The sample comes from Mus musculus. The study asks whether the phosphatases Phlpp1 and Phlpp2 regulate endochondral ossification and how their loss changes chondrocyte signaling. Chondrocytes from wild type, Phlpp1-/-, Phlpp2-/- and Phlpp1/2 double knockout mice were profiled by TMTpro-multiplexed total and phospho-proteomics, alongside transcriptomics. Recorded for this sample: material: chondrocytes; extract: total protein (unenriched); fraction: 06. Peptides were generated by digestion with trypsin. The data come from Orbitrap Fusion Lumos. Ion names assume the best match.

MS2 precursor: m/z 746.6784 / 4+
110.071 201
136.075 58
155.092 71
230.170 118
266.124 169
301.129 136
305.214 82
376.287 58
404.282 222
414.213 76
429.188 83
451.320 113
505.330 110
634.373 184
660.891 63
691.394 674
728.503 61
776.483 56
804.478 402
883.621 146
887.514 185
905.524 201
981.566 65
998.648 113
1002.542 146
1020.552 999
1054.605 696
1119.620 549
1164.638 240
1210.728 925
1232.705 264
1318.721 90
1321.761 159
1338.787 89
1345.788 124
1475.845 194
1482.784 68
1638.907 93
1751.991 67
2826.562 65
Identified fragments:
110.071  H immonium
136.075  Y immonium
266.124  internal HQ
301.129  internal YH
305.214  cleaved tag
376.287  a1+
404.282  b1+
414.213  internal LYH
429.188  internal YHQ
451.320  y1+
505.330  b2+
634.373  b3+
660.891  y6-H2O++
691.394  b4+
776.483  a5+
804.478  b5+
883.621  y2+
887.514  b6-H2O+
905.524  b6+
998.648  y3+
1002.542  b7-H2O+
1020.552  b7+
1119.620  b8+
1210.728  y5+
1232.705  b9+
1321.761  y6-NH3+
1338.787  y6+
1345.788  b10+
1475.845  y7+
1638.907  y8+
1751.991  y9+
Suggested sequence: (tmtpro)-VTEGLTDVILYHQPDDK(tmtpro)K(tmtpro)
Chance of being right: 99%
Mods: a TMTpro tag on the N-terminus, a TMTpro tag on K17 and a TMTpro tag on K18
Molecular formula: C116[13C]21H222N26[15N]6O40
Calculated monoisotopic mass: 2982.6848 Da
Error: -0.1 ppm
Cleavages seen: 16 of 17
Protein match: Heterogeneous nuclear ribonucleoprotein Q (Syncrip, Q7TMK9)
Protein positions: 266-283
Protein's organism: Mus musculus
Residues the ladder does not order: P14-D15